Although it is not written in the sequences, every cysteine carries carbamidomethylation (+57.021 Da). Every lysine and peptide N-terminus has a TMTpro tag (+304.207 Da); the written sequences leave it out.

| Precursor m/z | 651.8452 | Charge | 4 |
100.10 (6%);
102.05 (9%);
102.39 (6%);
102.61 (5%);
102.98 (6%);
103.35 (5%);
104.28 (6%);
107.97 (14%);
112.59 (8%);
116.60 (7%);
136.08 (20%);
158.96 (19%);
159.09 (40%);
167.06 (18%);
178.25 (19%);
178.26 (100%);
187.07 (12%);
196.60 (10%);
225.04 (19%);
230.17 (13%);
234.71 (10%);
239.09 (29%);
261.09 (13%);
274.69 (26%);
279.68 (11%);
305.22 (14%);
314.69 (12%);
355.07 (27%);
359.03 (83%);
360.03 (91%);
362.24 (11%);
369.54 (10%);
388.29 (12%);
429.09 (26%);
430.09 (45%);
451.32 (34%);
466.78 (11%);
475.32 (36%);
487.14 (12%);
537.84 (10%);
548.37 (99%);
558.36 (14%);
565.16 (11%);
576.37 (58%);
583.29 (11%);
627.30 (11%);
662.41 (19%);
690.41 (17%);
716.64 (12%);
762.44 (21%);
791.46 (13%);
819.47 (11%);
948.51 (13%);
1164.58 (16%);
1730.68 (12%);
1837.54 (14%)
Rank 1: GITWGEDTLMEYLENPK
Certainty: almost certain
Mods: only the fixed ones
Calculated mass: 2603.3438 Da
Error: +3.0 ppm
Backbone bonds with an ion: 11 of 16
Organism: Mus musculus
Measured neutral mass: 2603.352 Da
Order not shown by the fragments: D7-T8, L9-L13
What each peak is: 102.05 -> Imm-E, 136.08 -> Imm-Y, 159.09 -> Imm-W, 274.69 -> y2^2, 305.22 -> whole tag, 362.24 -> b1, 451.32 -> y1, 475.32 -> b2, 548.37 -> y2, 558.36 -> b3-H2O, 576.37 -> b3, 662.41 -> y3, 762.44 -> b4, 791.46 -> y4, 819.47 -> b5, 948.51 -> b6, 1164.58 -> b8

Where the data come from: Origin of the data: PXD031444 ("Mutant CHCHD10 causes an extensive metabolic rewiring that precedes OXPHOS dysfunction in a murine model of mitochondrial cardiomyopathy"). The biological material was derived from Mus musculus. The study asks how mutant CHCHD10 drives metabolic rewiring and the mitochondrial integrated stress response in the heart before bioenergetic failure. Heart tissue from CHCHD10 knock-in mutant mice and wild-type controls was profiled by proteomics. Sample conditions: material: heart. Proteolytic enzyme: trypsin. Instrument: Orbitrap Fusion Lumos (fragmentation by HCD).